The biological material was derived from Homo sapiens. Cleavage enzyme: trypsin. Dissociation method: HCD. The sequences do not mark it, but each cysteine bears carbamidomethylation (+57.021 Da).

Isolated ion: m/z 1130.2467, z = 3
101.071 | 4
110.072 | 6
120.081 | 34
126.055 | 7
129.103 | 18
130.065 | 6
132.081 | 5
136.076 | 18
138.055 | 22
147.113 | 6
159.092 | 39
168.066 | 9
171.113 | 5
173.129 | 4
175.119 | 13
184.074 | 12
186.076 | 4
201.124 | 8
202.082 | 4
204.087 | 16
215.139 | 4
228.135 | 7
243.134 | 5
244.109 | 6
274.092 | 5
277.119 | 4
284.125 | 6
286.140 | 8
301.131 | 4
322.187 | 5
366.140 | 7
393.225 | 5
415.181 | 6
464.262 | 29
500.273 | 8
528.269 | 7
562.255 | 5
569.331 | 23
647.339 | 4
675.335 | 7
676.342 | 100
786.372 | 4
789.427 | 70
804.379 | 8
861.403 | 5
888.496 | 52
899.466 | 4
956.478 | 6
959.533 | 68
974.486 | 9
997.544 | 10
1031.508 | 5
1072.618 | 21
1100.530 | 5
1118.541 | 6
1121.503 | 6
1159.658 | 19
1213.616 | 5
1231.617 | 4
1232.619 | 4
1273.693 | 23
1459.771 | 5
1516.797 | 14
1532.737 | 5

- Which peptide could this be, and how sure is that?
  #1 LEDGLFEGLGSLWDLNLGWNSLAVLPDAAFR - firm, 99%

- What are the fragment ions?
  120.081 imm(F)
159.092 imm(W)
171.113 int(GL)
173.129 int(SL-28)
175.119 y1
184.074 int(NS-18)
201.124 int(SL)
202.082 int(NS)
215.139 a2
228.135 int(LN)
243.134 b2
244.109 int(GW)
277.119 int(FE)
284.125 int(PDA)
286.140 int(DGL)
301.131 int(WN)
322.187 y2
393.225 y3
415.181 b4
464.262 y4
500.273 a5
528.269 b5
647.339 a6
675.335 b6
676.342 y6
786.372 b7-18
789.427 y7
804.379 b7
861.403 b8
888.496 y8
956.478 b9-18
959.533 y9
974.486 b9
1031.508 b10
1072.618 y10
1100.530 b11-18
1118.541 b11
1159.658 y11
1213.616 b12-18
1231.617 b12
1232.619 b12 iso1
1273.693 y12
1459.771 y13
1516.797 y14
1532.737 b14

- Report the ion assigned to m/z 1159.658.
  The ion observed at m/z 1159.658 is y11. It represents the last 11 residues (SLAVLPDAAFR), charge 1+.